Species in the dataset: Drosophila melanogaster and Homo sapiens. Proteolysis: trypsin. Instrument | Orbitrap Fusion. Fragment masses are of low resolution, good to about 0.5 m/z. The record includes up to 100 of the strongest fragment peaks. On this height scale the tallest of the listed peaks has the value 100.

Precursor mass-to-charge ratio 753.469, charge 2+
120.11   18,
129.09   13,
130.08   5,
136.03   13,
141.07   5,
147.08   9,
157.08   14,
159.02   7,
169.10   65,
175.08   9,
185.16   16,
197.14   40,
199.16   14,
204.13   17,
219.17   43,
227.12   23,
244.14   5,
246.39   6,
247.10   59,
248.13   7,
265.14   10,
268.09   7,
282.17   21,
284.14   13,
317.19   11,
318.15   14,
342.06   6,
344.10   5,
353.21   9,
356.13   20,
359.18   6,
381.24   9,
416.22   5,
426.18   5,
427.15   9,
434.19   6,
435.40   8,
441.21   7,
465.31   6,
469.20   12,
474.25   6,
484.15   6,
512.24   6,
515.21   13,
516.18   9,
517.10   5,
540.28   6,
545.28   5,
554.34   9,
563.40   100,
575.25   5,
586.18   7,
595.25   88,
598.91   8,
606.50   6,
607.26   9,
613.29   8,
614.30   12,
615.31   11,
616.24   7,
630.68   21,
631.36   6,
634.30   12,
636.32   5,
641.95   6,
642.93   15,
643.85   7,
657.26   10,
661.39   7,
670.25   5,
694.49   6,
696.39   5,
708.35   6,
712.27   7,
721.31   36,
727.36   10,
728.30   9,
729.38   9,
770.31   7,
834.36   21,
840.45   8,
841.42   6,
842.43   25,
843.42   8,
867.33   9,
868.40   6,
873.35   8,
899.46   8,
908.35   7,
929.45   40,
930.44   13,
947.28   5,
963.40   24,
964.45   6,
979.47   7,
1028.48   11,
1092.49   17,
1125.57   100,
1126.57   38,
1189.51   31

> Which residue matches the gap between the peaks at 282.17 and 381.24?
Gap 99.07: valine (V), residue mass 99.07.

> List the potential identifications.
IAPVPVSPTVTLLAK [99%]

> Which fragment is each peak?
129.09 y1-H2O; 147.08 y1; 157.08 a2; 185.16 b2; 282.17 b3; 353.21 a4; 381.24 b4; 426.18 y4-H2O; 427.15 y4-NH3; 465.31 y9++; 545.28 y5; 563.40 y11++; 636.32 a7; 661.39 y13++; 727.36 y7-H2O; 842.43 y8; 843.42 y8 13C; 929.45 y9; 930.44 y9 13C; 1028.48 y10; 1125.57 y11; 1126.57 y11 13C